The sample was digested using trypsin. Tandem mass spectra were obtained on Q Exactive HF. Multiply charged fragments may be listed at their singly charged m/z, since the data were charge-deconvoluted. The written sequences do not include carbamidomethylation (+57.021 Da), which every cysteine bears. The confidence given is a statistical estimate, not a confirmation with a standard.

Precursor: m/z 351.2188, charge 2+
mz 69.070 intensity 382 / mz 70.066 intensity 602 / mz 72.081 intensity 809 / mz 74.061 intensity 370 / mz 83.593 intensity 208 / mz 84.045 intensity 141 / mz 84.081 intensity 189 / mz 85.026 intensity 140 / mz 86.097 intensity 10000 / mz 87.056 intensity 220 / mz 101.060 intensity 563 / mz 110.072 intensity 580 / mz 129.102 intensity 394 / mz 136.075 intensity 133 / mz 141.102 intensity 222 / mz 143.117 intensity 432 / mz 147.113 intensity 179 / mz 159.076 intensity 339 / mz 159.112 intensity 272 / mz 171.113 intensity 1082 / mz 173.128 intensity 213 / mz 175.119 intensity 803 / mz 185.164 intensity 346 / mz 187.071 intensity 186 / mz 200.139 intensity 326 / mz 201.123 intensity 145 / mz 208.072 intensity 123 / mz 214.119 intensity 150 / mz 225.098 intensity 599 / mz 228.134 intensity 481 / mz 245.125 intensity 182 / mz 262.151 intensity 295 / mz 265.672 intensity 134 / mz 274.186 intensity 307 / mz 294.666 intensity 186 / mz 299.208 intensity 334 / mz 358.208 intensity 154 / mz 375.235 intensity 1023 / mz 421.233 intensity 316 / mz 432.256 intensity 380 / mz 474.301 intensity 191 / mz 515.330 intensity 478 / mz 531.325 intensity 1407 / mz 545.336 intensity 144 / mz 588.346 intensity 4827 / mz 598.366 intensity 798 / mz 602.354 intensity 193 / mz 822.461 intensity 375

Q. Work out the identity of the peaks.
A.
m/z 175.119: y1
m/z 262.151: y2
m/z 375.235: y3
m/z 474.301: y4
m/z 531.325: y5
m/z 588.346: y6
m/z 171.113: b2
m/z 228.134: b3
m/z 245.125: y2-NH3
m/z 358.208: y3-NH3
m/z 143.117: a2
m/z 200.139: a3
m/z 173.128: IS-CO internal
m/z 201.123: IS internal
m/z 214.119: GGV internal
m/z 72.081: imm(V)
m/z 86.097: imm(L/I)

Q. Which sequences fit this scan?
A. IGGVISR [almost certain]

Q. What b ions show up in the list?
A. b2 and b3.